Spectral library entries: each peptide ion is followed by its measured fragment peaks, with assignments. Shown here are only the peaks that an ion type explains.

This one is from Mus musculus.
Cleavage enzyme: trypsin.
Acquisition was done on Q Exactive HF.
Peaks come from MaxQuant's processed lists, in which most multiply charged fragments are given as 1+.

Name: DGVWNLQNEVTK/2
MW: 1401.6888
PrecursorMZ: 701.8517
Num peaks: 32
147.113 18 y1
159.092 82 W immonium
173.056 10 b2
173.128 3 int VT-CO
201.123 4 int VT
216.098 2 int NE-CO
228.134 2 int NL
244.092 2 int NE
244.129 17 a3
248.160 25 y2
272.124 30 b3
286.155 6 int VW
301.129 15 int WN
343.161 3 int NEV
347.228 11 y3
372.151 3 int QNE
414.212 4 int WNL
458.204 11 b4
471.219 5 int QNEV
476.271 9 y4
485.238 2 int LQNE
555.218 15 b5-NH3
572.244 3 b5
590.313 30 y5
668.301 5 b6-NH3
685.332 5 b6
718.372 54 y6
831.456 70 y7
928.476 8 y8-NH3
945.499 100 y8
1114.551 30 y9-NH3
1131.579 98 y9
Estimated confidence: 99%